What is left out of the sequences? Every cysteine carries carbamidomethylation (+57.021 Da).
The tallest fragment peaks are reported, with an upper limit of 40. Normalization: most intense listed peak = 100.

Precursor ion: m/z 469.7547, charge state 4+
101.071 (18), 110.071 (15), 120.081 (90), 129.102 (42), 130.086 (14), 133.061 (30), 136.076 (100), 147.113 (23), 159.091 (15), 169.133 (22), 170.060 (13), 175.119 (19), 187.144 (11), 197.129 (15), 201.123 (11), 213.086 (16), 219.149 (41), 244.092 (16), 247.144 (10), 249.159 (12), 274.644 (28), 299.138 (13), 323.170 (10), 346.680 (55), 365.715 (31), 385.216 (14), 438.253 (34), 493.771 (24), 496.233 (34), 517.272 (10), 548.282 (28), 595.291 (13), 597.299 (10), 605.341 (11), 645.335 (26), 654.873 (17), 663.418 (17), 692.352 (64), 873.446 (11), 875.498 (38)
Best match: YLRDPLDQPDFLQKK
Probability: 90%
Other candidates: nothing close
Elemental formula: C86H134N22O25
Calculated mass: 1874.9890 Da
Mass error: +0.3 ppm
Matched intensity: 55%
Bonds covered: 6 of 14
Protein: Stabilizer of axonemal microtubules 4 (SAXO4, Q7Z5V6)
Order not fixed by the main ion series: Y1-D4, L6-D7, P9-D10, F11-K14
Peak annotations:
101.07	immonium Q
120.08	immonium F
129.10	y1-H2O
130.09	y1-NH3
136.08	immonium Y
147.11	y1
213.09	int. DP
244.09	int. DQ
249.16	a2
274.64	b4²⁺
323.17	b5²⁺
385.22	int. LRD
438.25	y7²⁺
493.77	y8-NH3²⁺
548.28	b4
645.34	b5
663.42	y5
873.45	b7
875.50	y7

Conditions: Species sampled: Homo sapiens. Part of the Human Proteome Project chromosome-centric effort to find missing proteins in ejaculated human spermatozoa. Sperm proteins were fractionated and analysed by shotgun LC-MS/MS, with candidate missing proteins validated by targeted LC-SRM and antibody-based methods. Conditions of this sample: material: ejaculated spermatozoa. Proteins were subjected to digestion with trypsin. How were the ions fragmented? By HCD.